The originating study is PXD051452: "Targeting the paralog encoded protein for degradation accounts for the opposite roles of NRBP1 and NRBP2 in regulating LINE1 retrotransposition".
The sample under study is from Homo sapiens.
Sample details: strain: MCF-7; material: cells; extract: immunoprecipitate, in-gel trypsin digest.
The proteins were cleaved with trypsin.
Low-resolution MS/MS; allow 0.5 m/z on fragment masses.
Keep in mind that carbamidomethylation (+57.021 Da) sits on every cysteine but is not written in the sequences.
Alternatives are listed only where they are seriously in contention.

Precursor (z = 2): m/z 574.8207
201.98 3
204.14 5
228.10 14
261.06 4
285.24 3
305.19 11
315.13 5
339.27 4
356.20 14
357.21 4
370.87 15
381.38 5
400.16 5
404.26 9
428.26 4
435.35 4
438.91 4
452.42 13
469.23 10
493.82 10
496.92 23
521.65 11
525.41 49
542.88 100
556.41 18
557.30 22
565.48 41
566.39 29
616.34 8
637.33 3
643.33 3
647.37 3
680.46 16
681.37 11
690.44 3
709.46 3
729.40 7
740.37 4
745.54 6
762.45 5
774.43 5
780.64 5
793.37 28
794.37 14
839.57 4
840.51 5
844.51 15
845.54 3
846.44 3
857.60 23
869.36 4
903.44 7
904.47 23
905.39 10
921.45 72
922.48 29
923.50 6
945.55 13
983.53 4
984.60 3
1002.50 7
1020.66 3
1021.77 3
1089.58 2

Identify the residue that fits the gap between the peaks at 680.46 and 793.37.
The gap amounts to 112.91; the matching residue is leucine or isoleucine (L/I) at residue mass 113.08.

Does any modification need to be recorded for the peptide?
Yes (oxidation on M5).

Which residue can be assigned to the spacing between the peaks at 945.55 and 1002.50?
The spacing comes out at 56.95. That corresponds to glycine (G), residue mass 57.02.

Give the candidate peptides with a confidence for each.
VKQLM[+15.9949]EVTGK (confidence 99%)

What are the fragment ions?
y2 = 204.14 | b2 = 228.10 | y3 = 305.19 | b3-NH3 = 339.27 | b3 = 356.20 | b3 isotope = 357.21 | y4 = 404.26 | b4-NH3 or y8-H2O 2+ = 452.42 | b4 = 469.23 | y9 2+ = 525.41 | parent-H2O 2+ = 565.48 | b5 = 616.34 | y6 = 680.46 | b6 = 745.54 | y7 = 793.37 | y7 isotope = 794.37 | b7 = 844.51 | b7 isotope = 845.54 | y8-H2O = 903.44 | y8-NH3 = 904.47 | y8-NH3 isotope = 905.39 | y8 = 921.45 | y8 isotope = 922.48 | b8 = 945.55 | b9 = 1002.50

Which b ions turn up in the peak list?
b2, b3, b4, b5, b6, b7, b8 and b9.

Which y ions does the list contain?
y2, y3, y4, y6, y7, y8 and y9.

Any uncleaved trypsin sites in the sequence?
1, located after K2.

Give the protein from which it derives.
Ubiquitin-associated protein 2 (UBAP2, Q5T6F2), residues 57 to 66.